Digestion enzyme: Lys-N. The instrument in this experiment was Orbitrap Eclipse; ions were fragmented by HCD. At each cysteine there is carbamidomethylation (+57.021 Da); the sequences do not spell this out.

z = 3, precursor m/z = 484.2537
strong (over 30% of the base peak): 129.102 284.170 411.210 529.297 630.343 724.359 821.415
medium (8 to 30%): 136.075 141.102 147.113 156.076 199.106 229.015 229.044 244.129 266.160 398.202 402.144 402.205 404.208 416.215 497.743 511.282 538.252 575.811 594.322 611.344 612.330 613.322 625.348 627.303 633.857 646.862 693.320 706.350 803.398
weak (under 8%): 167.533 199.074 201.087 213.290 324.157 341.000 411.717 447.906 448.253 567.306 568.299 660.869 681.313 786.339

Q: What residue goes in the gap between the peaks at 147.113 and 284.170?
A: The gap is 137.057, which matches histidine (H), residue mass 137.059.

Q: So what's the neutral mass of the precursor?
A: That works out to 1449.739 Da: (m/z − 1.00728) × 3.

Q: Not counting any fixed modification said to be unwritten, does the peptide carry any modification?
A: No.

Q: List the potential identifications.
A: KADTLTPPEVDHK [99%]

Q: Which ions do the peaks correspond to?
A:
- 724.359: y6+
- 129.102: y1-H2O+
- 821.415: y7+
- 411.210: y7++
- 284.170: y2+
- 529.297: b5+
- 630.343: b6+
- 612.330: b6-H2O+
- 402.205: y7-H2O++
- 538.252: internal PPEVD
- 416.215: b4+
- 511.282: b5-H2O+
- 266.160: y2-H2O+
- 706.350: y6-H2O+
- 627.303: y5+
- 147.113: y1+
- 398.202: b4-H2O+
- 199.106: internal TP
- 613.322: b6-NH3+
- 803.398: y7-H2O+
- 324.157: internal PPE